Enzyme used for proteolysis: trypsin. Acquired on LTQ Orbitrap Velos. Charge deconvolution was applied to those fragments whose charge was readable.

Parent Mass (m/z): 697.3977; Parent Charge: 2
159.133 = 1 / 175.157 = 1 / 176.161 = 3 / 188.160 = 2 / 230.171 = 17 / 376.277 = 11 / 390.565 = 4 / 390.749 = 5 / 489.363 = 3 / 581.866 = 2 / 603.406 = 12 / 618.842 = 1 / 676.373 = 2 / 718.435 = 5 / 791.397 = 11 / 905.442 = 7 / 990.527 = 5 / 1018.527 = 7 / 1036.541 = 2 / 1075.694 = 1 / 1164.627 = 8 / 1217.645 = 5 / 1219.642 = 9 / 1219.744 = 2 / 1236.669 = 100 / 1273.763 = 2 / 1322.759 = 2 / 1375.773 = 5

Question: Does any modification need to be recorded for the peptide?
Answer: Yes (propionamide on C1, a TMT 6/10/11-plex tag on K4 and a TMT 6/10/11-plex tag on K8).

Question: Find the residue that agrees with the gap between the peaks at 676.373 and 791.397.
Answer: Spacing 115.024 -> aspartate (D), residue mass 115.027.

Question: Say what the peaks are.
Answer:
- y1 +K(+229.16), 376.28
- y2 +I, 489.36
- y3 +N, 603.41
- y4 +D, 718.44
- y5 +K(+229.16), 1075.69
- y6(2+) +S, 581.87
- y7 +G, 1219.74
- b4, 676.37
- b5 +D, 791.40
- b6 +N, 905.44
- b7 +I, 1018.53
- a7, 990.53
- whole tag, 230.17

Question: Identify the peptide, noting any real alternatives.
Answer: C(+71.04)GSK(+229.16)DNIK(+229.16)
How sure: 0.99

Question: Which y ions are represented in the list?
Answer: y1, y2, y3, y4, y5, y6 and y7.